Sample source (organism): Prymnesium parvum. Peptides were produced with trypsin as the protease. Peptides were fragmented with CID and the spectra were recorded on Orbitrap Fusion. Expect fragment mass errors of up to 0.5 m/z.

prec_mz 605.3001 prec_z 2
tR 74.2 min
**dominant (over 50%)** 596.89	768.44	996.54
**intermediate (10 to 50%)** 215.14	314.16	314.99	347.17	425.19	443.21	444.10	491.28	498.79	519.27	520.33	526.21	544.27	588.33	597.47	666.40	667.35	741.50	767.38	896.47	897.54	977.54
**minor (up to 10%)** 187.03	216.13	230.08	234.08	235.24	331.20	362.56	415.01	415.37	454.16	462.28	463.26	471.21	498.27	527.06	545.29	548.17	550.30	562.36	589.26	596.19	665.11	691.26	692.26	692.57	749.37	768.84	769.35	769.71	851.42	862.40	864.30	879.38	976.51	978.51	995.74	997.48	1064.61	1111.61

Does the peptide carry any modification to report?
No, none to report.

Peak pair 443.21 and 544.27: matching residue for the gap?
For a gap of 101.06, the match is threonine (T), with residue mass 101.05.

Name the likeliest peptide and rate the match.
VDVETFGDISK - 99%

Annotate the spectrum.
234.08 [y(2)] | 347.17 [y(3)] | 462.28 [y(4)] | 519.27 [y(5)] | 666.40 [y(6)] | 767.38 [y(7)] | 896.47 [y(8)] | 498.27 [y(9)^2+] | 215.14 [b(2)] | 314.16 [b(3)] | 443.21 [b(4)] | 544.27 [b(5)] | 691.26 [b(6)] | 976.51 [b(9)] | 749.37 [y(7)-H2O] | 879.38 [y(8)-NH3] | 977.54 [y(9)-H2O] | 425.19 [b(4)-H2O] | 526.21 [b(5)-H2O] | 187.03 [a(2)] | 596.19 [precursor-H2O^2+] | 527.06 [b(5)-H2O M+1]

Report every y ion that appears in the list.
y2, y3, y4, y5, y6, y7, y8 and y9.

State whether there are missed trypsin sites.
Zero.